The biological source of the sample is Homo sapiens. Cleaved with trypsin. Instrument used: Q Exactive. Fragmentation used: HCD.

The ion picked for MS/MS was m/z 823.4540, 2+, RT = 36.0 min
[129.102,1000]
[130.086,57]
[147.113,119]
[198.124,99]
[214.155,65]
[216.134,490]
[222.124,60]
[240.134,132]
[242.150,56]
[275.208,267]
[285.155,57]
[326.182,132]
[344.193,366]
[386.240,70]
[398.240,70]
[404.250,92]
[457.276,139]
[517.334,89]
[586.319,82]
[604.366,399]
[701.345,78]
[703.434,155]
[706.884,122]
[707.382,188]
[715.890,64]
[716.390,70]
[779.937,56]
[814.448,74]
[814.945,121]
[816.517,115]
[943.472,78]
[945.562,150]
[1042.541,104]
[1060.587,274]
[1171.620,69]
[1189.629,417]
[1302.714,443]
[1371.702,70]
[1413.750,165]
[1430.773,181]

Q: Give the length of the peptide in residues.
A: A total of 14 residues.

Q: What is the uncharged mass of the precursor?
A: Using (m/z − 1.00728) × 2, the mass is 1644.893 Da.

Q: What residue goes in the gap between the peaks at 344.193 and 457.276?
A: The gap equals 113.083 and corresponds to leucine or isoleucine (L/I), which has a residue mass of 113.084.

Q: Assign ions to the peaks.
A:
ion	m/z
y1 +K	147.113
y2 +K	275.208
y3 +Q(deam)	404.250
y4 +L	517.334
y5 +S	604.366
y6 +V	703.434
y7 +L	816.517
y8 +E	945.562
y9 +D	1060.587
y10 +E	1189.629
y11 +L	1302.714
y12 +Q	1430.773
y12²⁺	715.890
y13²⁺ +K	779.937
b2 +SK	216.134
b3 +Q	344.193
b4 +L	457.276
b5 +E	586.319
b6 +D	701.345
b8 +EL	943.472
b9 +V	1042.541
b12 +SLQ(deam)	1371.702
y1-H2O	129.102
y1-NH3	130.086
y3-H2O	386.240
y10-H2O	1171.620
y12-NH3	1413.750
y12-H2O²⁺	706.884
y12-NH3²⁺	707.382
b2-H2O	198.124
b3-H2O	326.182
prec-H2O²⁺	814.448
prec-NH3²⁺	814.945
internal QL-CO	214.155
internal QL	242.150
y12²⁺+i	716.390

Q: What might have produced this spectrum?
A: SKQLEDELVSLQ(deam)KK, 0.99